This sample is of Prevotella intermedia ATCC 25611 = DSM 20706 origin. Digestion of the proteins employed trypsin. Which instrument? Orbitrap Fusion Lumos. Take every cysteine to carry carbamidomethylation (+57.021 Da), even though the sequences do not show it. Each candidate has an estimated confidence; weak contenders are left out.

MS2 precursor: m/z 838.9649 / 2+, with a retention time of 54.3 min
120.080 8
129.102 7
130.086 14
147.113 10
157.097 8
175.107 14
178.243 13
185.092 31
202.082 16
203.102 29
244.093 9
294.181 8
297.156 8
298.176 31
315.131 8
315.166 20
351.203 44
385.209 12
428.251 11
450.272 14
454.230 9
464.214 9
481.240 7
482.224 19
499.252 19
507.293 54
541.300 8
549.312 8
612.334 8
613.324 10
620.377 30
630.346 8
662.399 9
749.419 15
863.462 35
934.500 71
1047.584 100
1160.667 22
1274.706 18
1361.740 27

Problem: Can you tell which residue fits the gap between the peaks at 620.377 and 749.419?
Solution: Observed difference: 129.042. Matching residue: glutamate (E). Residue mass: 129.043.

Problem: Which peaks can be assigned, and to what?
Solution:
m/z 147.113: y1 +K
m/z 294.181: y2 +F
m/z 351.203: y3 +G
m/z 450.272: y4 +V
m/z 507.293: y5 +G
m/z 620.377: y6 +L
m/z 749.419: y7 +E
m/z 863.462: y8 +N
m/z 934.500: y9 +A
m/z 1047.584: y10 +I
m/z 1160.667: y11 +I
m/z 1274.706: y12 +N
m/z 1361.740: y13 +S
m/z 203.102: b2 +TT
m/z 630.346: b6
m/z 129.102: y1-H2O
m/z 130.086: y1-NH3
m/z 185.092: b2-H2O
m/z 298.176: b3-H2O
m/z 385.209: b4-H2O
m/z 499.252: b5-H2O
m/z 612.334: b6-H2O
m/z 613.324: b6-NH3
m/z 175.107: a2
m/z 157.097: internal GV
m/z 202.082: internal SN
m/z 244.093: internal NE
m/z 297.156: internal LSN-H2O
m/z 315.131: internal ANE
m/z 315.166: internal LSN
m/z 428.251: internal LSNI
m/z 120.080: imm. F

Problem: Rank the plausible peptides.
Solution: TTLSNIIANELGVGFK, high